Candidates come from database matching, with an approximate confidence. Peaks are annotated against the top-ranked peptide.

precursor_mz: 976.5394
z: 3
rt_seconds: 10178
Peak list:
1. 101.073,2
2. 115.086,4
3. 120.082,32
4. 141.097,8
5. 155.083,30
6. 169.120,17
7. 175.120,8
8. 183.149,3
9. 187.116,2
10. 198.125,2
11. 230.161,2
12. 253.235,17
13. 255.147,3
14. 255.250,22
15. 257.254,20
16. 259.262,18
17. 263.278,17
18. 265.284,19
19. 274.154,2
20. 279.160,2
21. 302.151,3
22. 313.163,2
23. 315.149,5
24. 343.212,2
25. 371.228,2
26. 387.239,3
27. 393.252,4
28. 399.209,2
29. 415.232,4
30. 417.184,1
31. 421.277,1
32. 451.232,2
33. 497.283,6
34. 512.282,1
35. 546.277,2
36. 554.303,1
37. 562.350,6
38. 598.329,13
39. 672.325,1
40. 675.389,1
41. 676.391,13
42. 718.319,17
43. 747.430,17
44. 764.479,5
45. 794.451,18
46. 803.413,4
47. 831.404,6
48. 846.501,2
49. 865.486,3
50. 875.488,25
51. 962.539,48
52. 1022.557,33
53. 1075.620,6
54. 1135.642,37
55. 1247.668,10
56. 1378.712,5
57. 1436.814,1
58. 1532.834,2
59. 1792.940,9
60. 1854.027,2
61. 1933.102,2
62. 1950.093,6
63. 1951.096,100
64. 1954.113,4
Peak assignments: 120.08 -> immonium F, 155.08 -> PG internal, 175.12 -> y(1), 255.15 -> y(2)-NH3, 302.15 -> PGF internal, 415.23 -> FLPG internal, 497.28 -> y(4), 546.28 -> PGFLM internal, 562.35 -> b(3), 598.33 -> y(5), 676.39 -> b(4), 747.43 -> b(5), 794.45 -> y(7), 865.49 -> y(8), 875.49 -> b(6), 962.54 -> y(9), 1022.56 -> b(7), 1075.62 -> y(10), 1135.64 -> b(8), 1247.67 -> y(12), 1378.71 -> y(13), 1532.83 -> b(12)-NH3, 1792.94 -> y(17)
First choice: (tmtpro)-TGVNAQFLPGFLMGDLPAPVTPQPR
Est. probability: 0.90
Other possibilities: none
Elemental formula: C128[13C]7H212N32[15N]2O36S
Monoisotopic mass: 2926.5700 Da
Bond coverage: 15 of 24
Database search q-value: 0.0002
Precursor neutral mass: 2926.596 Da

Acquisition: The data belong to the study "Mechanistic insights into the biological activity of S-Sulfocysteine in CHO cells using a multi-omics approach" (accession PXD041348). Sample origin: Cricetulus griseus. Sample details: run type: fraction series; strain: CHO-K1 GS; material: cells; extract: tryptic peptides, high pH reversed-phase fraction; fraction: fraction 4. Digested with trypsin. The spectra were recorded on timsTOF Pro.